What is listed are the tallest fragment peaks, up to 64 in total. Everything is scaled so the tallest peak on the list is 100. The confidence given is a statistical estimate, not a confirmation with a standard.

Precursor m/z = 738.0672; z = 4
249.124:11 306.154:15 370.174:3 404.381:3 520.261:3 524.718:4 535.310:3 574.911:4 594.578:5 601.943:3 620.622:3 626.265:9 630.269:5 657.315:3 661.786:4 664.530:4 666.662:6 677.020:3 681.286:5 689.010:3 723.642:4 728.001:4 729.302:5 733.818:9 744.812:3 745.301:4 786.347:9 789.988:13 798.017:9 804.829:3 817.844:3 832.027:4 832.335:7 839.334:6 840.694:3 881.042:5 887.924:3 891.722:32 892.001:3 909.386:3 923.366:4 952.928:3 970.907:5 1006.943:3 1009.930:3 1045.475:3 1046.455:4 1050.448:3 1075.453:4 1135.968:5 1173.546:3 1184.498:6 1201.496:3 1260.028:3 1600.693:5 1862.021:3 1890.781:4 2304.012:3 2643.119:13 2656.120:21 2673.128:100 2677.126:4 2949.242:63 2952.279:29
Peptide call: unknown
Measured neutral mass: 2948.240 Da

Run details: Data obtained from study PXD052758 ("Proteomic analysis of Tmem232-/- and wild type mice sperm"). Organism of origin: Mus musculus. The sample: material: sperm from caudal epididymis; time: 8 weeks old; multiplexed genotypes: Tmem232 knockout and wild type. The peptides result from digestion with trypsin. Instrument used: timsTOF Pro. The peak lists were processed by MaxQuant, which moves fragments of known charge to their 1+ m/z.